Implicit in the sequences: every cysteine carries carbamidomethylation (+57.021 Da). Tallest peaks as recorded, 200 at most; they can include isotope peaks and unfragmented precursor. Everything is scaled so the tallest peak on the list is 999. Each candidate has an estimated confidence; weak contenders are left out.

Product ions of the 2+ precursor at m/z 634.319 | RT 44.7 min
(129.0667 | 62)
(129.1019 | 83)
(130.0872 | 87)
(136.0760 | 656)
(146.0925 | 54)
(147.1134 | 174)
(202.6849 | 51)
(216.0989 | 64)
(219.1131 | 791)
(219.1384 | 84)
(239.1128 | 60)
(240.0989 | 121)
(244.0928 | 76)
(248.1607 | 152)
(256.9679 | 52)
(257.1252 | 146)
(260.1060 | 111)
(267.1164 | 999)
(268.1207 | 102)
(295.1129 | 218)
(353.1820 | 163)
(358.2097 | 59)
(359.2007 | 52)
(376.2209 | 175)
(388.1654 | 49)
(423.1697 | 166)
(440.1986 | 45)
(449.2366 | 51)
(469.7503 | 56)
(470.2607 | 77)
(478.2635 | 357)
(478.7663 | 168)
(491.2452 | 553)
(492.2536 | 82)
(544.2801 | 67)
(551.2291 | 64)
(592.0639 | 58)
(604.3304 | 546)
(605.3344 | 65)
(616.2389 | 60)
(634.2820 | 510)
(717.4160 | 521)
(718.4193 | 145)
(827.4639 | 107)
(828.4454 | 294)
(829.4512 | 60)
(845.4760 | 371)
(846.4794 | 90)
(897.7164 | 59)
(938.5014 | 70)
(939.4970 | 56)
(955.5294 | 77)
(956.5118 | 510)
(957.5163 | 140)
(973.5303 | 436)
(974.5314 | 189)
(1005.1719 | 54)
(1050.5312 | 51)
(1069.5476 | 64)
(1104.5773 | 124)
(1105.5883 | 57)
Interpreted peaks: 147.1134 y1 +K, 248.1607 y2 +T, 376.2209 y3 +Q, 491.2452 y4 +D, 604.3304 y5 +L, 717.4160 y6 +L, 845.4760 y7 +Q, 973.5303 y8 +Q, 1104.5773 y9 +M, 295.1129 b2 +YM, 423.1697 b3 +Q, 551.2291 b4 +Q, 129.1019 y1-H2O, 130.0872 y1-NH3, 358.2097 y3-H2O, 827.4639 y7-H2O, 828.4454 y7-NH3, 955.5294 y8-H2O, 956.5118 y8-NH3, 478.2635 y8-H2O++, 544.2801 y9-NH3++, 267.1164 a2, 216.0989 internal-DQ-CO, 244.0928 internal-DQ, 257.1252 internal-QQ, 260.1060 internal-MQ, 388.1654 internal-MQQ, 470.2607 internal-QLLD, 136.0760 imm. Y, 268.1207 a2 13C, 478.7663 y8-H2O++ 13C, 605.3344 y5 13C, 718.4193 y6 13C, 829.4512 y7-NH3 13C, 846.4794 y7 13C, 957.5163 y8-NH3 13C, 974.5314 y8 13C, 1105.5883 y9 13C
Plausible peptides:
#1 YMQQLLDQTK - secure, 99%
Formula: C55H90N14O18S | Explained intensity: 76% | Backbone bonds with an ion: 9 of 9 | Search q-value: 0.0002 | Precursor neutral mass: 1266.623 Da

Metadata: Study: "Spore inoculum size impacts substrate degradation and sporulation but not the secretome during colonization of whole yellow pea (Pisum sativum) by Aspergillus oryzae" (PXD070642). Species in the dataset: Lathyrus oleraceus and Aspergillus oryzae RIB40. Experimental condition: material: aqueous extract of colonized pea; time: 7 days; medium: whole yellow pea (solid-state fermentation). Peptides were generated by digestion with trypsin. MS instrument: Orbitrap Exploris 480.